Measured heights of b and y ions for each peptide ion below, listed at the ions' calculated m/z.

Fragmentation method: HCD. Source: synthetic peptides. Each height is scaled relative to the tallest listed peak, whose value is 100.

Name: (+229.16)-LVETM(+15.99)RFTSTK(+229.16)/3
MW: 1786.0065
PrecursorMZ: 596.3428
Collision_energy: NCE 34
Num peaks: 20
333.2052 5 y4^2+
343.2543 95 b1
376.2757 74 y1
406.7394 5 y5^2+
442.3227 50 b2
477.3234 63 y2
484.7899 32 y6^2+
488.2784 50 b6^2+
561.8126 8 b7^2+
564.3555 100 y3
571.3653 92 b3
608.8315 55 y8^2+
655.8524 3 b9^2+
665.4031 68 y4
672.4130 29 b4
673.3528 11 y9^2+
706.3763 3 b10^2+
722.8870 18 y10^2+
812.4716 47 y5
819.4484 5 b5

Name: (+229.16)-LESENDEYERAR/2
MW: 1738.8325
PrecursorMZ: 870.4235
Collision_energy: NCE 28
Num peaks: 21
175.1190 21 y1
246.1561 12 y2
343.2543 13 b1
402.2572 30 y3
472.2969 36 b2
559.3289 5 b3
634.7787 20 y10^2+
688.3715 20 b4
694.3631 23 y5
699.3000 4 y11^2+
747.8491 9 b10^2+
783.3677 31 b11^2+
802.4144 11 b5
823.4057 90 y6
917.4413 100 b6
938.4326 6 y7
1046.4840 14 b7
1052.4756 13 y8
1268.5502 11 y10
1338.5898 8 b9
1565.7281 6 b11

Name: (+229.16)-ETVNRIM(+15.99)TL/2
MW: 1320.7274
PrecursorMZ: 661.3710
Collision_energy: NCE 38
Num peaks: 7
233.1496 43 y2
359.2128 71 b1
415.2401 100 b5^2+
460.2605 57 b2
471.7821 14 b6^2+
559.3289 86 b3
673.3718 43 b4

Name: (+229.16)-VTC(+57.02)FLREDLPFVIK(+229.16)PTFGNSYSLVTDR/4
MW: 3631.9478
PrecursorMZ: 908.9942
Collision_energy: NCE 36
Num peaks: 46
175.1190 45 y1
329.2386 14 b1
391.1936 4 y3
430.2863 4 b2
503.7889 4 b6^2+
568.3102 3 b7^2+
590.3170 8 b3
603.3461 2 y5
625.8237 100 b8^2+
682.3657 17 b9^2+
690.3781 7 y6
726.4234 39 b14^3+
728.8570 4 y13^2+
730.8921 5 b10^2+
737.3854 9 b4
792.4569 6 b16^3+
804.4263 18 b11^2+
841.4797 5 b17^3+
850.4694 7 b5
853.4414 6 y7
853.9605 18 b12^2+
860.4869 5 b18^3+
876.4688 2 y21^3+
898.5012 17 b19^3+
907.4859 13 y14^2+
940.4734 7 y8
964.0280 10 y15^2+
981.8663 3 b21^3+
1013.5622 7 y16^2+
1048.5717 5 b23^3+
1054.5164 5 y9
1068.5636 4 y25^3+
1081.5945 5 b24^3+
1087.0963 5 y17^2+
1089.1315 6 b14^2+
1102.2461 3 y26^3+
1111.5378 10 y10
1135.6132 28 b7
1153.6194 13 b26^3+
1192.1648 22 y19^2+
1250.6400 6 b8
1258.6062 9 y11
1359.6539 4 y12
1363.7241 4 b9
1456.7067 44 y13
1813.9646 3 y14

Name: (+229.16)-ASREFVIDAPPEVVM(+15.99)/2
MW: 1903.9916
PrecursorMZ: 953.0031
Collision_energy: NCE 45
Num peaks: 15
166.0532 93 y1
265.1216 30 y2
301.2073 25 b1
388.2393 13 b2
516.8056 10 b7^2+
544.3405 13 b3
574.3191 100 b8^2+
609.8376 13 b9^2+
658.3640 17 b10^2+
673.3831 8 b4
820.4515 12 b5
919.5199 17 b6
1032.6040 7 b7
1147.6309 47 b8
1218.6680 3 b9

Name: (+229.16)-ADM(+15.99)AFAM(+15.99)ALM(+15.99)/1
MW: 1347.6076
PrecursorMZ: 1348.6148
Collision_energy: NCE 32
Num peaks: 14
166.0532 4 y1
279.1373 5 y2
301.2073 15 b1
350.1744 3 y3
416.2343 100 b2
497.2098 3 y4
563.2697 24 b3
568.2469 3 y5
634.3068 43 b4
781.3752 76 b5
852.4123 86 b6
999.4477 32 b7
1070.4849 35 b8
1183.5688 19 b9

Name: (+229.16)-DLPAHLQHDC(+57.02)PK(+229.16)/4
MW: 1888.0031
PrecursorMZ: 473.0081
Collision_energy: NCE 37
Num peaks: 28
237.1679 20 y2^2+
345.1971 27 b1
376.2757 44 y1
381.2154 6 b8^3+
382.2186 35 b5^2+
419.5577 15 b9^3+
421.8870 2 y8^3+
438.7607 12 b6^2+
443.2261 9 y5^2+
458.2812 56 b2
472.9012 3 b10^3+
473.3285 100 y2
477.9170 2 y10^3+
502.7899 21 b7^2+
555.3340 8 b3
563.7975 6 y7^2+
571.3194 4 b8^2+
626.3711 54 b4
628.8329 16 b9^2+
632.3269 7 y8^2+
633.3591 15 y3
667.8455 3 y9^2+
748.3861 10 y4
763.4300 11 b5
876.5141 5 b6
885.4450 4 y5
1004.5726 3 b7
1013.5036 2 y6

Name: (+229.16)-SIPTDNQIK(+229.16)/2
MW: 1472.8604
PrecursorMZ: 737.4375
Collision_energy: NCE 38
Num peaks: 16
317.2022 85 b1
376.2757 100 y1
430.2863 69 b2
489.3598 15 y2
522.7980 6 y7^2+
617.4184 8 y3
628.3867 5 b4
731.4613 32 y4
743.4137 26 b5
846.4882 8 y5
857.4566 10 b6
947.5359 6 y6
985.5152 10 b7
1044.5887 66 y7
1098.5992 15 b8
1157.6727 7 y8

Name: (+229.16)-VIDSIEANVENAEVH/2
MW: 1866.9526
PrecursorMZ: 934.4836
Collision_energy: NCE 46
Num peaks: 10
156.0768 100 y1
255.1452 12 y2
329.2386 39 b1
442.3227 14 b2
557.3496 46 b3
644.3817 41 b4
757.4657 19 b5
886.5083 21 b6
957.5454 9 b7
1071.5884 7 b8

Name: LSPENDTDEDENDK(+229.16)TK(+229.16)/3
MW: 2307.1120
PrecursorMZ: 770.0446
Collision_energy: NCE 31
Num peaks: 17
201.1234 8 b2
376.2757 5 y1
417.7943 21 y3^2+
475.3078 5 y4^2+
477.3234 5 y2
532.3292 11 y5^2+
596.8505 18 y6^2+
654.3640 21 y7^2+
718.8853 32 y8^2+
776.3987 42 y9^2+
826.9226 55 y10^2+
834.5813 3 y3
884.4361 39 y11^2+
941.4575 100 y12^2+
1005.9788 32 y13^2+
1054.5052 39 y14^2+
1098.0212 3 y15^2+

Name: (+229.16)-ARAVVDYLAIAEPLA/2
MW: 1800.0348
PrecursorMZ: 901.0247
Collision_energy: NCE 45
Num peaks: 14
203.1390 39 y2
300.1918 28 y3
301.2073 14 b1
457.3084 14 b2
502.7899 89 b7^2+
528.3455 6 b3
559.3320 67 b8^2+
594.8505 36 b9^2+
627.4139 6 b4
726.4824 8 b5
841.5093 100 b6
1004.5726 28 b7
1117.6567 11 b8
1188.6938 14 b9

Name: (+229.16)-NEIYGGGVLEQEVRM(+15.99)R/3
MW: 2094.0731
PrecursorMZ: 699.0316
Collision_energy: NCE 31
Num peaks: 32
175.1190 39 y1
289.1656 34 y4^2+
322.1544 6 y2
344.2131 17 b1
353.6869 3 y5^2+
417.7162 35 y6^2+
473.2557 49 b2
478.2555 2 y3
482.2375 4 y7^2+
538.7795 4 y8^2+
577.3239 2 y4
586.3398 47 b3
588.3137 2 y9^2+
616.8244 4 y10^2+
645.3351 6 y11^2+
673.8459 7 y12^2+
749.4031 32 b4
755.3776 20 y13^2+
806.4246 13 b5
811.9196 27 y14^2+
834.4250 5 y6
863.4460 14 b6
876.4409 17 y15^2+
887.4703 36 b14^2+
920.4675 100 b7
960.9880 31 b15^2+
1019.5359 80 b8
1076.5518 3 y8
1132.6200 23 b9
1261.6626 29 b10
1389.7212 3 b11
1518.7638 15 b12

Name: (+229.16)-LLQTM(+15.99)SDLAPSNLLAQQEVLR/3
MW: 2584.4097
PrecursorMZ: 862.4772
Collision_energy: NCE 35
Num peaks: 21
175.1190 30 y1
288.2030 10 y2
343.2543 25 b1
387.2714 10 y3
456.3383 20 b2
516.3140 10 y4
584.3969 35 b3
644.3726 15 y5
684.3857 10 y12^2+
685.4446 25 b4
772.4312 30 y6
843.4683 70 y7
956.5524 55 y8
1034.5389 65 b7
1069.6365 15 y9
1147.6230 25 b8
1183.6793 15 y10
1218.6602 55 b9
1270.7114 15 y11
1367.7642 100 y12
1438.8013 10 y13